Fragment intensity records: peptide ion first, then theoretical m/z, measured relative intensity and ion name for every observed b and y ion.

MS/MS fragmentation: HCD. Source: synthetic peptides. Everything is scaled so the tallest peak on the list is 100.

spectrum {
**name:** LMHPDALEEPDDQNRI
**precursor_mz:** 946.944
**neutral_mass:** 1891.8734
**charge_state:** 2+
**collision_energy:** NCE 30
"M/Z","int %","annotation"
"382.1907","100","b3"
"530.3045","22","y4"
"645.3315","15","y5"
"665.3076","8","b6"
"756.3522","13","y13(2+)"
"824.8817","47","y14(2+)"
"857.4112","36","y7"
"890.4020","12","y15(2+)"
"986.4537","9","y8"
"1115.4963","12","y9"
"1299.6176","21","y11"
"1511.6973","71","y13"
}

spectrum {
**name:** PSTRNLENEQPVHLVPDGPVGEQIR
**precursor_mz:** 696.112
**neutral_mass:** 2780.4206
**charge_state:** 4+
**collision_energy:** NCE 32
"M/Z","int %","annotation"
"175.1190","17","y1"
"185.0921","8","b2"
"286.1397","1","b3"
"288.2030","4","y2"
"335.1876","3","b6(2+)"
"399.7271","18","y7(2+)"
"416.2616","12","y3"
"428.2378","5","y8(2+)"
"442.2408","1","b4"
"456.7303","8","b8(2+)"
"501.5831","32","b13(3+)"
"521.2516","10","b9(2+)"
"534.2776","22","y10(2+)"
"539.2778","12","b14(3+)"
"545.3042","12","y4"
"556.2838","2","b5"
"572.3005","6","b15(3+)"
"583.8118","1","y11(2+)"
"585.2809","21","b10(2+)"
"602.3256","100","y5"
"633.8073","6","b11(2+)"
"662.0009","2","b18(3+)"
"662.0131","2","y18(3+)"
"669.3679","6","b6"
"683.3415","13","b12(2+)"
"694.3519","2","b19(3+)"
"701.3940","30","y6"
"708.8834","2","y13(2+)"
"746.3818","2","b21(3+)"
"751.8710","47","b13(2+)"
"789.3960","3","b22(3+)"
"798.4468","17","y7"
"808.4130","32","b14(2+)"
"855.4683","26","y8"
"857.9472","42","b15(2+)"
"866.4525","2","y23(3+)"
"895.4632","5","y24(3+)"
"912.4534","4","b8"
"963.9871","5","b17(2+)"
"970.4952","8","y9"
"992.4978","26","b18(2+)"
"992.5160","26","y18(2+)"
"1041.4960","6","b9"
"1067.5480","37","y10"
"1166.6165","4","y11"
"1169.5546","8","b10"
"1365.6757","7","b12"
}

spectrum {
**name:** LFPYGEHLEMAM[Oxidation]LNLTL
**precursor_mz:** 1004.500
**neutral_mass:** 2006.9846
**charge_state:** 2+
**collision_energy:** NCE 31
"M/Z","int %","annotation"
"132.1019","7","y1"
"233.1496","22","y2"
"261.1598","76","b2"
"346.2336","11","y3"
"358.2125","10","b3"
"718.3229","36","b12(2+)"
"831.8864","20","b14(2+)"
"844.3988","31","b7"
"888.4284","20","b15(2+)"
"1051.5162","8","y9"
"1086.5255","62","b9"
"1217.5659","43","b10"
"1288.6030","100","b11"
"1435.6384","51","b12"
"1548.7225","21","b13"
"1662.7655","26","b14"
"1747.8394","11","y15"
}

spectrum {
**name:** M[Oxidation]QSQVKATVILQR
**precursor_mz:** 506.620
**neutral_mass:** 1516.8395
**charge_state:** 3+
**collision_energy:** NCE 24
"M/Z","int %","annotation"
"175.1190","6","y1"
"208.6344","3","y3(2+)"
"265.1765","12","y4(2+)"
"276.1013","21","b2"
"303.1775","14","y2"
"314.7107","4","y5(2+)"
"359.6812","3","b6(2+)"
"363.1333","4","b3"
"365.2345","3","y6(2+)"
"395.1998","9","b7(2+)"
"416.2616","52","y3"
"445.7237","18","b8(2+)"
"464.8005","13","y8(2+)"
"491.1919","8","b4"
"514.3348","6","y9(2+)"
"529.3456","83","y4"
"551.7999","4","b10(2+)"
"578.3641","8","y10(2+)"
"590.2603","22","b5"
"608.3419","1","b11(2+)"
"621.8801","100","y11(2+)"
"628.4141","35","y5"
"685.9094","16","y12(2+)"
"718.3552","3","b6"
"729.4617","25","y6"
"789.3923","4","b7"
"800.4988","26","y7"
"890.4400","7","b8"
"928.5938","3","y8"
"989.5084","7","b9"
"1027.6622","1","y9"
}

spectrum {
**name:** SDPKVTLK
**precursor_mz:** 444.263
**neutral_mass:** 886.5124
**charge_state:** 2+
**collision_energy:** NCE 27
"M/Z","int %","annotation"
"147.1128","7","y1"
"203.0663","9","b2"
"260.1969","1","y2"
"294.7076","1","y5(2+)"
"343.2340","100","y6(2+)"
"361.2445","2","y3"
"400.7475","2","y7(2+)"
"460.3130","6","y4"
"527.2824","1","b5"
"588.4079","5","y5"
"628.3301","1","b6"
"685.4607","21","y6"
"741.4141","1","b7"
"800.4876","1","y7"
}

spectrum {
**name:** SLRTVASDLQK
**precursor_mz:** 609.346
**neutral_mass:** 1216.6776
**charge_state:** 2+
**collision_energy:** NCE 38
"M/Z","int %","annotation"
"147.1128","10","y1"
"201.1234","4","b2"
"275.1714","4","y2"
"279.1739","1","b5(2+)"
"314.6925","1","b6(2+)"
"357.2245","3","b3"
"358.2085","1","b7(2+)"
"388.2554","3","y3"
"415.7220","2","b8(2+)"
"458.2722","2","b4"
"472.2640","1","b9(2+)"
"503.2824","1","y4"
"557.3406","4","b5"
"590.3144","1","y5"
"628.3777","5","b6"
"661.3515","1","y6"
"715.4097","4","b7"
"760.4199","1","y7"
"830.4366","100","b8"
"861.4677","1","y8"
"943.5208","13","b9"
"1071.5793","6","b10"
}

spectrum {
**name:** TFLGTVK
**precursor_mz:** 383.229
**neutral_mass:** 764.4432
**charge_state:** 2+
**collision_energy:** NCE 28
"M/Z","int %","annotation"
"147.1128","27","y1"
"246.1812","22","y2"
"249.1234","26","b2"
"332.7050","4","y6(2+)"
"347.2289","3","y3"
"404.2504","25","y4"
"517.3344","100","y5"
"664.4028","20","y6"
}

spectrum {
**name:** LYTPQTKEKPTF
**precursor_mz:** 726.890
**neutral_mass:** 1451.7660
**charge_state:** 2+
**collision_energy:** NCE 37
"M/Z","int %","annotation"
"166.0863","9","y1"
"267.1339","26","y2"
"277.1547","100","b2"
"364.1867","51","y3"
"378.2024","12","b3"
"475.2551","3","b4"
"481.2531","12","b8(2+)"
"489.7664","3","y8(2+)"
"492.2816","23","y4"
"538.2928","50","y9(2+)"
"588.8166","8","y10(2+)"
"603.3137","4","b5"
"621.3243","10","y5"
"749.4192","15","y6"
"832.4564","9","b7"
"850.4669","34","y7"
"961.4989","14","b8"
"978.5255","10","y8"
"1075.5782","44","y9"
"1176.6259","7","y10"
}